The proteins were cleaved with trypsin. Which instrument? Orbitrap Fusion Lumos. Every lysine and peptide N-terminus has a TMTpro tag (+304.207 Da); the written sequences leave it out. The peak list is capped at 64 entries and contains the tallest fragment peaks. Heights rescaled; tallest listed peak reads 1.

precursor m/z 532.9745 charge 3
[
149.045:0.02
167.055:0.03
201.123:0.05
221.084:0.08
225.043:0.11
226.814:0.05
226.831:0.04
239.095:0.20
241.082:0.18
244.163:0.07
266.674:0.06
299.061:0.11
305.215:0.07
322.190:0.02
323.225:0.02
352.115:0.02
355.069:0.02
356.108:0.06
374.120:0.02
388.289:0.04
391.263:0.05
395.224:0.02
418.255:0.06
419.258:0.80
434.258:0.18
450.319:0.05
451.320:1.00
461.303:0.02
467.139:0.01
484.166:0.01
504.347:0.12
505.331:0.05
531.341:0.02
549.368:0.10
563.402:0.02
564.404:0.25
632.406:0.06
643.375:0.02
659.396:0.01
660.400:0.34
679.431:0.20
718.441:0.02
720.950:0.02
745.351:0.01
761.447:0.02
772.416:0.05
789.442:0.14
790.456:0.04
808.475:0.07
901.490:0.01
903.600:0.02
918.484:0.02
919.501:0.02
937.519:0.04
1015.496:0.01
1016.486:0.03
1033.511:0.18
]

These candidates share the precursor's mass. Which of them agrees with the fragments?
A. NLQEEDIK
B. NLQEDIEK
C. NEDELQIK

Choice A (NLQEEDIK). The b and y ions that match come to 10 for A, 6 for B and 4 for C.

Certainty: 99%
Marked peaks:
451.320 → y1
419.258 → b1
660.400 → b3
564.404 → y2
679.431 → y3
1033.511 → b6
789.442 → b4
504.347 → a2
305.215 → tag ion
808.475 → y4
356.108 → int EED-H2O
632.406 → a3
772.416 → b4-NH3
391.263 → a1
790.456 → y4-H2O
937.519 → y5
1016.486 → b6-NH3
374.120 → int EED
918.484 → b5
919.501 → y5-H2O
643.375 → b3-NH3
761.447 → a4
1015.496 → b6-H2O